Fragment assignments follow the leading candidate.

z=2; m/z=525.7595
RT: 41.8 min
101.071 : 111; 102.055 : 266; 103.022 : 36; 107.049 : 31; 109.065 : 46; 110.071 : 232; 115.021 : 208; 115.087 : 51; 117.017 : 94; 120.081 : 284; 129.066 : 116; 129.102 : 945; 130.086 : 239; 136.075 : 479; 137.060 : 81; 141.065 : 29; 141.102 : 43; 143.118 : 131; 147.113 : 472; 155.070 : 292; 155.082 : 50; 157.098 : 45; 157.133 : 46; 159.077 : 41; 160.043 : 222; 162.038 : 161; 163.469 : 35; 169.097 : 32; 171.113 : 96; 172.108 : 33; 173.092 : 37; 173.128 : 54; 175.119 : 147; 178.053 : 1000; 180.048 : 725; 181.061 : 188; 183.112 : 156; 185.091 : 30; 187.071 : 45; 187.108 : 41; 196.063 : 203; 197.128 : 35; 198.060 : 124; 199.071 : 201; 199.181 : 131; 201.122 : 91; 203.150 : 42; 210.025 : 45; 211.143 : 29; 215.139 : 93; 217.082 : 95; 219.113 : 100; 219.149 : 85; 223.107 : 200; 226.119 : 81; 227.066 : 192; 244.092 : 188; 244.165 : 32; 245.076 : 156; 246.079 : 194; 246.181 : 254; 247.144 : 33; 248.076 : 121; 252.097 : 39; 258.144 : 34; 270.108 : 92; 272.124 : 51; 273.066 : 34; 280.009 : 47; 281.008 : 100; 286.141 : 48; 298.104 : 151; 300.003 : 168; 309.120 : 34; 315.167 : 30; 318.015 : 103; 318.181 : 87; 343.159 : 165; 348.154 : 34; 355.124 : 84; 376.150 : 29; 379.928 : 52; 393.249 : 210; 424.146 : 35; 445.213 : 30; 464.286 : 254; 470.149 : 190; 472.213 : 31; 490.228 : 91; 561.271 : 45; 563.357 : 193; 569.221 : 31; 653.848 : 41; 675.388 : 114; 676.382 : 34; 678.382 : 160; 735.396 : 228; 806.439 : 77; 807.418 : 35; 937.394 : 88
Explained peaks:
147.113 → y1 +K
246.181 → y2 +V
393.249 → y3 +F
464.286 → y4 +A
563.357 → y5 +V
678.382 → y6 +D
735.396 → y7 +G
806.439 → y8 +A
245.076 → b2 +ED
129.102 → y1-H2O
130.086 → y1-NH3
227.066 → b2-H2O
298.104 → b3-H2O
355.124 → b4-H2O
470.149 → b5-H2O
569.221 → b6-H2O
102.055 → a1
217.082 → a2
244.092 → internal DAG
272.124 → internal GDV
286.141 → internal DVA
318.181 → internal VAF
343.159 → internal AGDV
120.081 → Imm-F
Top candidate: EDAGDVAFVK, near certain
Formula: C46H71N11O17 | Backbone bonds with an ion: 8 of 9 | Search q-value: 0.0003 | Measured neutral mass: 1049.504 Da | Order not fixed by the main ion series: E1-D2

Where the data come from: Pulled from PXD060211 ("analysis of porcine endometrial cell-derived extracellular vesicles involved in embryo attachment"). Sample from Sus scrofa domesticus. Sample conditions: strain: primary endometrial cells; material: extracellular vesicles from cell culture medium; medium: DMEM without fetal bovine serum. enzyme=trypsin. Data were collected on Q Exactive.